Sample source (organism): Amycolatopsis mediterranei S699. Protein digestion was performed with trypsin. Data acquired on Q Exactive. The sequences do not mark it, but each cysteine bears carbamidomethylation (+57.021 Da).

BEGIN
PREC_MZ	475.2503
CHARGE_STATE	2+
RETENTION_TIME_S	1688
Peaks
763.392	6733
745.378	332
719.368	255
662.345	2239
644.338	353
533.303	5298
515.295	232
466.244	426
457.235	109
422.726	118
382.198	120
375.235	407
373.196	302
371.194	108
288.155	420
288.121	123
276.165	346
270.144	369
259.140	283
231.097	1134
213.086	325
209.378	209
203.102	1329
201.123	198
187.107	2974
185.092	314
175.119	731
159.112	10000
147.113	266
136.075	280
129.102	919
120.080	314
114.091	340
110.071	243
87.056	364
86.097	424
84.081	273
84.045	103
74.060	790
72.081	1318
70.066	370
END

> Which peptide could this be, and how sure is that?
SVTEGTVTR (prob. 0.99)

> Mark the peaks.
175.12 y1
276.17 y2
375.24 y3
533.30 y5
662.35 y6
763.39 y7
382.20 y7^2
187.11 b2
288.16 b3
259.14 y2-NH3
515.30 y5-H2O
644.34 y6-H2O
745.38 y7-H2O
373.20 y7-H2O^2
422.73 y8-H2O^2
270.14 b3-H2O
159.11 a2
466.24 precursor-H2O^2
201.12 int(VT)
203.10 int(TE-CO)
213.09 int(TE-H2O)
231.10 int(TE)
72.08 Imm-V
74.06 Imm-T
84.05 Imm-E-H2O

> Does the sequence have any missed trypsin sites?
Count: 0.